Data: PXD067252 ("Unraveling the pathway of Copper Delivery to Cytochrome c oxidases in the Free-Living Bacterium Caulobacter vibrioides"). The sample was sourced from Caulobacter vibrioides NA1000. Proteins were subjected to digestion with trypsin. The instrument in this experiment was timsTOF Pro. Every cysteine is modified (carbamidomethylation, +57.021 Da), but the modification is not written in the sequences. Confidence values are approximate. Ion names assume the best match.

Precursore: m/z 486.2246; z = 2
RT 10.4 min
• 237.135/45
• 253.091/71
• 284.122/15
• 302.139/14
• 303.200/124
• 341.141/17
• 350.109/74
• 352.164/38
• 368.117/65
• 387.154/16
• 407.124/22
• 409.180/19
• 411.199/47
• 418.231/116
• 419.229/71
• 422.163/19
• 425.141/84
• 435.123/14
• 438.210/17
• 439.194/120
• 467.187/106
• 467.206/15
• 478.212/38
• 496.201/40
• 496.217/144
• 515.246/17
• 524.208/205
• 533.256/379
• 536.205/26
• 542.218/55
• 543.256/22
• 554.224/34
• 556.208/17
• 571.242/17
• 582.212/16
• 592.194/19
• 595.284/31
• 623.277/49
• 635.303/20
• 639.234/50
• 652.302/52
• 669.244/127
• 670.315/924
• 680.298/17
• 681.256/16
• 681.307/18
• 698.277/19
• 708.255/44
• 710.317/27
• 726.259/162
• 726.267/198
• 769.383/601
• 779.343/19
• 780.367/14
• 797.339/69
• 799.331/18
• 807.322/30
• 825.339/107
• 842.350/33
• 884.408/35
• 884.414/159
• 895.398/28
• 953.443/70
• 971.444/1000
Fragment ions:
971.444	p
670.315	y6
769.383	y7
533.256	y5
726.267	b7
884.414	y8
669.244	b6
303.200	y3
439.194	b4
418.231	y4
825.339	b8
467.187	int. DVHD
425.141	int. HDDG
253.091	int. HD
797.339	a8
368.117	int. HDD
652.302	y6-18
411.199	a4
237.135	int. VH
708.255	b7-18
352.164	int. DVH
554.224	b5
807.322	b8-18
536.205	b5-18
698.277	a7
515.246	y5-18
387.154	int. DDGV
284.122	b3-18
302.139	b3
Candidate: SDVHDDGVK
Reliability: 99%
PTMs: none
Monoisotopic mass: 970.4356 Da
Intensity explained: 76%
Cleavages seen: 8 of 8
Source protein: Low-affinity zinc transport protein (CCNA_00323, A0A0H3C3B1)
Residues: 263-271
Species: Caulobacter vibrioides